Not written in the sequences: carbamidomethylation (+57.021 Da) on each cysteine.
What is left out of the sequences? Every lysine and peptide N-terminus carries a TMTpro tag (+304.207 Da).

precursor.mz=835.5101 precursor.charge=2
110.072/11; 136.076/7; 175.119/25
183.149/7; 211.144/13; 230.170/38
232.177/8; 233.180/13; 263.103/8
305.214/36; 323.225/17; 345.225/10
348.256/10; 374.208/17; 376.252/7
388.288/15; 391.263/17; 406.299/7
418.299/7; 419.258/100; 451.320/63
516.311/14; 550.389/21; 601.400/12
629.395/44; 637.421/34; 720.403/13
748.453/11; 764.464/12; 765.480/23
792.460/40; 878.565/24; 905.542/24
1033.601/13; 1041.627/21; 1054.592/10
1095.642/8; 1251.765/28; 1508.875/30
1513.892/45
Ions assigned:
136.08 imm Y
183.15 int(PL-CO)
211.14 int(PL)
305.21 intact tag
374.21 int(PLY)
391.26 a1
419.26 b1
451.32 y1
516.31 b2
550.39 y2
601.40 a3
629.40 b3
637.42 y3
748.45 y4-NH3
764.46 a4
765.48 y4
792.46 b4
878.57 y5
905.54 b5
1033.60 b6
1041.63 y6
1251.77 y8
Best candidate: NPLYLQSVK [99%]
Formula: C65[13C]14H130N14[15N]4O20
Mass error: -0.2 ppm
Share of listed intensity explained: 68%
Bond coverage: 8 of 8
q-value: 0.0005
Protein: Regulator of G-protein signaling 3 (RGS3, P49796)
Position in protein: 612-620
Species: Homo sapiens
Measured neutral mass: 1669.006 Da
Residues whose order the peaks leave open: none

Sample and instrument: The analysed material came from Homo sapiens. For digestion, trypsin was used. What were the spectra measured on? Q Exactive HF-X. Fragment m/z values are singly charged equivalents where a charge could be assigned, and as recorded otherwise.